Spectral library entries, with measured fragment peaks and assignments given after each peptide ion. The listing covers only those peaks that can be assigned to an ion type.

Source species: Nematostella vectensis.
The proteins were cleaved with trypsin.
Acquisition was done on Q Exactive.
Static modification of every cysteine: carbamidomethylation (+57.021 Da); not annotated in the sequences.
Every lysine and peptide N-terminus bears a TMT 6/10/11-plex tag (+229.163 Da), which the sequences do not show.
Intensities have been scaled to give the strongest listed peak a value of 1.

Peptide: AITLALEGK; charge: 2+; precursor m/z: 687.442
"230.170","1.00" whole tag
"273.212","0.16" a1+
"301.206","0.45" b1+
"376.275","0.23" y1+
"386.295","0.11" a2+
"414.290","0.28" b2+
"433.296","0.34" y2+
"515.338","0.28" b3+
"562.338","0.22" y3+
"628.421","0.20" b4+
"675.422","0.20" y4+
"678.439","0.07" precursor-H2O++
"699.458","0.33" b5+
"746.459","0.22" y5+
"812.543","0.12" b6+
"859.543","0.12" y6+
"941.584","0.14" b7+
"960.590","0.27" y7+
"1073.673","0.13" y8+
Reliability: very strong